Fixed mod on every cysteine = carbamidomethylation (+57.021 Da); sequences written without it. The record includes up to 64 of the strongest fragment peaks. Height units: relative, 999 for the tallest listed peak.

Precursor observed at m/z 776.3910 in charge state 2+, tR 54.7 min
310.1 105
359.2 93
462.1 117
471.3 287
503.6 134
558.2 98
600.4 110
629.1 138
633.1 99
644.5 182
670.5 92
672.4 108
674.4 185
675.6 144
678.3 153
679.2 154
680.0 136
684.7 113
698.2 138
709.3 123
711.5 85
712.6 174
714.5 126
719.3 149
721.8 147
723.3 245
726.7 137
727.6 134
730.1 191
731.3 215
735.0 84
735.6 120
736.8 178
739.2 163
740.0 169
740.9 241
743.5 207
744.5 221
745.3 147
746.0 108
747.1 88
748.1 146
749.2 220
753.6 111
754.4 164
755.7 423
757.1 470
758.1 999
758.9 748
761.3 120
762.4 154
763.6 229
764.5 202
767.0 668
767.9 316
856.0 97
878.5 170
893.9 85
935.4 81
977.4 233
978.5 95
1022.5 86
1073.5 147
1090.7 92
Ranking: {"LGQM(+31.99)IVDYENPLK": "85%"}
Modifications: dioxidation on M4
Formula: C68H110N16O23S
Theoretical neutral mass: 1550.7650 Da
Explained intensity: 19%
Backbone bonds with an ion: 6 of 12
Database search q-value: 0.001
Organism: Homo sapiens
Precursor neutral mass: 1550.767 Da
Residues whose order the peaks leave open: L1-M4, N10-K13
Peak assignments:
- b4, 462.1
- y4, 471.3
- y5, 600.4
- b6, 674.4
- y6, 763.6
- parent-H2O(2+), 767.0
- y7, 878.5
- b8-NH3, 935.4
- y8, 977.4
- y8+i, 978.5
- y9, 1090.7

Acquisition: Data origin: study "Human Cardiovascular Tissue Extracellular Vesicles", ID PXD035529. Recorded for this sample: organism: Homo sapiens; material: aortic valve tissue extracellular vesicles. Cleavage enzyme: trypsin. The instrument in this experiment was Orbitrap Fusion Lumos; ions were fragmented by CID. Fragment m/z values are accurate only to about 0.5.